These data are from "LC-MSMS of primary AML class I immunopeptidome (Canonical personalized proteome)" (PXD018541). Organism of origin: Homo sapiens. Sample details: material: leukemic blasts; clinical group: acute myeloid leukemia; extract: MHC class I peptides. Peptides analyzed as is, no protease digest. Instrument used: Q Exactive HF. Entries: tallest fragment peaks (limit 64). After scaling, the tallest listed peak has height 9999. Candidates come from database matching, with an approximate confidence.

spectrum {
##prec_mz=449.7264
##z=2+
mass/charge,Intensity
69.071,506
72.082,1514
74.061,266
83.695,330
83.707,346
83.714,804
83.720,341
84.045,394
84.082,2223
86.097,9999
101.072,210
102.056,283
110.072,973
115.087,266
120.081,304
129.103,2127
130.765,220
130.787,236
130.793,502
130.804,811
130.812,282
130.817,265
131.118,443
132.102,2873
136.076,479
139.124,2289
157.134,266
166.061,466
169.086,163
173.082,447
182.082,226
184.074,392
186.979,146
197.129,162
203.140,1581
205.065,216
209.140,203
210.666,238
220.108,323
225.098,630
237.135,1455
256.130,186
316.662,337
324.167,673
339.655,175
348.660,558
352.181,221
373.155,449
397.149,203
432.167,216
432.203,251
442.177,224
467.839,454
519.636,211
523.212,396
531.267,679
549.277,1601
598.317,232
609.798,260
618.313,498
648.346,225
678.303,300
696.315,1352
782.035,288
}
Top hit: VHSPAGM[Oxidation]AL
Confidence in the match: 0.99
PTMs: oxidation on M7
Calculated mass: 897.4378 Da
Precursor mass error: +0.5 ppm
Explained intensity: 56%
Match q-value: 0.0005
Protein: Protein SLC31A2 (SLC31A2, O15432)
Location: 20-28
Taxon: Homo sapiens
Neutral mass: 897.438 Da
Assigned peaks: 72.082 is imm. V, 86.097 is imm. L/I, 110.072 is imm. H, 132.102 is y1+, 203.140 is y2+, 205.065 is internal GM[Oxidation], 209.140 is a2+, 225.098 is internal HS, 237.135 is b2+, 256.130 is internal SPA, 324.167 is b3+, 339.655 is b7-H2O++, 348.660 is b7++, 373.155 is internal PAGM[Oxidation], 531.267 is b6-H2O+, 549.277 is b6+, 598.317 is y7-CH4SO+, 678.303 is b7-H2O+, 696.315 is b7+